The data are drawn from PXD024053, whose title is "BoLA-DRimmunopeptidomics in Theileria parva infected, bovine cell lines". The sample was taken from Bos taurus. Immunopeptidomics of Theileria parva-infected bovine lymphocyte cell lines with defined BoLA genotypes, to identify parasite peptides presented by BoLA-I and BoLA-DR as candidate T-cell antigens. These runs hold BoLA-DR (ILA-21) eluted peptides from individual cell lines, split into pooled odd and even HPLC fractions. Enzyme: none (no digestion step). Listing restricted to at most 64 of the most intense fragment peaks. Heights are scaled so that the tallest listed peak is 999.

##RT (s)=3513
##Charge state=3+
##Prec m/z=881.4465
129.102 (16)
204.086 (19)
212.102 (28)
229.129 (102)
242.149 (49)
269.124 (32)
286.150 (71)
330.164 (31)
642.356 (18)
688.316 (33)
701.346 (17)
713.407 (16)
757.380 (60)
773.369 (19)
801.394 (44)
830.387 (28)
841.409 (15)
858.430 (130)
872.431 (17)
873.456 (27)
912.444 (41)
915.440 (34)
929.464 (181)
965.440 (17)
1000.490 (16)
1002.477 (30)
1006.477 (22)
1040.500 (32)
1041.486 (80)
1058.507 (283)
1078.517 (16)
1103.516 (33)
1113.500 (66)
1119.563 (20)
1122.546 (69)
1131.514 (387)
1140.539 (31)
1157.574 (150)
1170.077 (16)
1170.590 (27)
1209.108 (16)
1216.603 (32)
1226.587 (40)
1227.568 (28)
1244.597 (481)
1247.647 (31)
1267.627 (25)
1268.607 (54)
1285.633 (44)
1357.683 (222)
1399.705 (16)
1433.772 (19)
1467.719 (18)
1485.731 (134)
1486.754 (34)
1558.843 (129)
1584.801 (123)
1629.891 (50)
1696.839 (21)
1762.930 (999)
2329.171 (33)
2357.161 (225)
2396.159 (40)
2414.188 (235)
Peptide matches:
#1 VSEDKEINSEIIQVEATDKDLGPN-(-0.98) (99%)
Formula: C111H184N30O44 | Monoisotopic mass: 2641.3083 Da | Precursor error: +3.6 ppm | Explained intensity: 70% | Taxon: Bos taurus
Identified fragments: 212.10 -> y2-NH3 | 229.13 -> y2 | 242.15 -> IQ internal | 269.12 -> y3-NH3 | 286.15 -> y3 | 642.36 -> y6 | 688.32 -> b6 | 757.38 -> y7 | 801.39 -> b7 | 841.41 -> y8-NH3 | 858.43 -> y8 | 912.44 -> y9-NH3 | 915.44 -> b8 | 929.46 -> y9 | 1002.48 -> b9 | 1040.50 -> y10-H2O | 1041.49 -> y10-NH3 | 1058.51 -> y10 | 1103.52 -> a10 | 1113.50 -> b10-H2O | 1122.55 -> b20^2+ | 1131.51 -> b10 | 1140.54 -> y11-NH3 | 1157.57 -> y11 | 1170.08 -> b21-H2O^2+ | 1216.60 -> a11 | 1226.59 -> b11-H2O | 1227.57 -> b11-NH3 | 1244.60 -> b11 | 1267.63 -> y12-H2O | 1268.61 -> y12-NH3 | 1285.63 -> y12 | 1357.68 -> b12 | 1467.72 -> b13-H2O | 1485.73 -> b13 | 1584.80 -> b14 | 2329.17 -> a21 | 2357.16 -> b21 | 2396.16 -> b22-H2O | 2414.19 -> b22
Probably co-isolated: GFPTIKIFQKGESPVD, 2+, precursor 881.98. Ions: 330.16 -> y3 | 1006.48 -> y9 | 1119.56 -> y10 | 1433.77 -> b13 | 1558.84 -> y14 | 1629.89 -> b15